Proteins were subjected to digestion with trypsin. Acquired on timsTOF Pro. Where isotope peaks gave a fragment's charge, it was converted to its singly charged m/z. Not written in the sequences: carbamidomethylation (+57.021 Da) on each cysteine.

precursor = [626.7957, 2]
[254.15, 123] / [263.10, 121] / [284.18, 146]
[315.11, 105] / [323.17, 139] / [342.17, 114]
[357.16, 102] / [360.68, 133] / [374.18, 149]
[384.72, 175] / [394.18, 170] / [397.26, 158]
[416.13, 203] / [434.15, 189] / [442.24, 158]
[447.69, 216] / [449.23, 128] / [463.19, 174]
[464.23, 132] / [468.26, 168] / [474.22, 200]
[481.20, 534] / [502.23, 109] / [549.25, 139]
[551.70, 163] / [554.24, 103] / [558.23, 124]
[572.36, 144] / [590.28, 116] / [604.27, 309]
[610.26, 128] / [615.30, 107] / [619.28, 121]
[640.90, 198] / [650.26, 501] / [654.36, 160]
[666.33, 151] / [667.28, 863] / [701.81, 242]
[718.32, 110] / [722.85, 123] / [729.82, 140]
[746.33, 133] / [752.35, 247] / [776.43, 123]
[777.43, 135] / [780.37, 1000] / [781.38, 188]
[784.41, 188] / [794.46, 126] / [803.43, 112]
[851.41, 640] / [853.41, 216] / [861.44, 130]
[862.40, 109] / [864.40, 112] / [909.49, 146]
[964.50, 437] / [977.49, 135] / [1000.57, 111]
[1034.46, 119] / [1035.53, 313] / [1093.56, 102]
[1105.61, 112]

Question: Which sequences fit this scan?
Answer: CGALALWSCSK
Reliability: 99%
Runners-up: none in contention

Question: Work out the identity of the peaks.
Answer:
780.37,y6
667.28,y5
851.41,y7
481.20,y4
650.26,y5-NH3
964.50,y8
1035.53,y9
434.15,int. WSC
463.19,y4-H2O
394.18,y3

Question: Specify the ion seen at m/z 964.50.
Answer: The peak at m/z 964.50 is assigned to y8, which represents the last 8 residues (LALWSCSK), charge 1+.

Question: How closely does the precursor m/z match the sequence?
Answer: The calculated value is m/z 626.7943, and the resulting error is +2.3 ppm.

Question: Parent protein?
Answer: Outer dynein arm-docking complex subunit 2 (Odad2, B2RY50), residues 603 to 613.

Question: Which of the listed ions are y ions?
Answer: y3, y4, y5, y6, y7, y8 and y9.